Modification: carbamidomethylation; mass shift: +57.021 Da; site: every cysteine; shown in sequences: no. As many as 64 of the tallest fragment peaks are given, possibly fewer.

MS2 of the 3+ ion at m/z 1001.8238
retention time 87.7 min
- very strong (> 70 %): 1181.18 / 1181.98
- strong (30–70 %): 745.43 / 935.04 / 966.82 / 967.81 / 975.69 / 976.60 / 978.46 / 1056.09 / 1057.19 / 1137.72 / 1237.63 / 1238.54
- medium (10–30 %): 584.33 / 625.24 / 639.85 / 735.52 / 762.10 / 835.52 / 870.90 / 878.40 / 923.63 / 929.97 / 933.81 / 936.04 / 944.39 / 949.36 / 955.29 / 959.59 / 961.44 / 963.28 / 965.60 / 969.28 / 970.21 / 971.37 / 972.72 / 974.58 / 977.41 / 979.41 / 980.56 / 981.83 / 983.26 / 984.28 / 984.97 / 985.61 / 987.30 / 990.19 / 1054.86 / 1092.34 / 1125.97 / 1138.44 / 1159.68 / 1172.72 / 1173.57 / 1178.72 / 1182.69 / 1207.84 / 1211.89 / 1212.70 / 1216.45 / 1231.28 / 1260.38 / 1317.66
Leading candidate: EASELLSYLQEAFQVQPEEHQQMLR
Certainty: 90%
Formula: C131H203N35O44S; Error: +1.7 ppm; Observed mass: 3002.450 Da
Assignments: 762.10 -> y12²⁺, 835.52 -> y13²⁺, 870.90 -> y14²⁺, 1056.09 -> y17²⁺, 1137.72 -> y18²⁺, 1181.18 -> y19²⁺, 1237.63 -> y20²⁺, 967.81 -> b17²⁺, 625.24 -> b6-H2O

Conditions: Cleaved with trypsin. Tandem mass spectra were obtained by CID. Low-resolution MS/MS; allow 0.5 m/z on fragment masses.